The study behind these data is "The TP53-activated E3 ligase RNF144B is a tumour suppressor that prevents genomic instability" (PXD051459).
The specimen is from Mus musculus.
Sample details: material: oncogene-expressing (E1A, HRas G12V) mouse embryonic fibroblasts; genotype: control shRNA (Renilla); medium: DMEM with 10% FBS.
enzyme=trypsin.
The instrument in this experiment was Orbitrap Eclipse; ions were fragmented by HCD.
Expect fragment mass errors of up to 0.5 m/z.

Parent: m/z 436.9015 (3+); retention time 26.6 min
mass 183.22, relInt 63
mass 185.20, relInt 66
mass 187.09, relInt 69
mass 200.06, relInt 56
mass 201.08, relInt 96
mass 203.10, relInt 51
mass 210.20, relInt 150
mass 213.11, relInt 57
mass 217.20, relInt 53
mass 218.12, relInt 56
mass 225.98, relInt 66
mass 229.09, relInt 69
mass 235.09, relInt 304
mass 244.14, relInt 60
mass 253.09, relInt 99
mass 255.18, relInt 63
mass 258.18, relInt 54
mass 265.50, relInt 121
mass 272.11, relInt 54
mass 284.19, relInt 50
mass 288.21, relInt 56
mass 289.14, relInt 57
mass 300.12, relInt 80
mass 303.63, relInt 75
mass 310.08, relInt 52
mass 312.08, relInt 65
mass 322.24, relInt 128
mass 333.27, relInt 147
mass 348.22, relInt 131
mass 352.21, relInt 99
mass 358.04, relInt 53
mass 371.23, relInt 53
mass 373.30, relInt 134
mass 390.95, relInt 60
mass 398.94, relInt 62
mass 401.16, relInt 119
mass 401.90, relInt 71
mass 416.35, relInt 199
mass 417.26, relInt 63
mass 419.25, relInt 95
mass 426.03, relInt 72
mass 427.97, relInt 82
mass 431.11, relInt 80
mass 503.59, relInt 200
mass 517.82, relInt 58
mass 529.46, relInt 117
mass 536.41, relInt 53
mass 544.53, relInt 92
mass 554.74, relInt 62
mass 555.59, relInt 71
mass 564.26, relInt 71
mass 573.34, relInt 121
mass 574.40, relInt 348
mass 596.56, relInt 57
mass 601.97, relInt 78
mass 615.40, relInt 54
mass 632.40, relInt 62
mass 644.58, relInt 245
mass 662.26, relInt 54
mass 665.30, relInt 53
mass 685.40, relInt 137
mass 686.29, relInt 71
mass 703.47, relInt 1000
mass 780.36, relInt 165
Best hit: DREYTDIIRK
Conf.: firm
Other candidates: none found
PTMs: none
Elemental formula: C56H93N17O19
Protein match: Ubiquitin-conjugating enzyme E2 R1 (Cdc34, Q8CFI2)
Protein positions: 158-167
Measured neutral mass: 1307.683 Da
Explained peaks:
- 201.08: b3(2+)
- 244.14: a2
- 255.18: b2-NH3
- 265.50: y4(2+)
- 272.11: b2
- 333.27: b5(2+)
- 373.30: y6(2+) or a3
- 401.16: b3
- 416.35: y3
- 417.26: y3+i
- 529.46: y4
- 564.26: b4
- 644.58: y5
- 665.30: b5
- 780.36: b6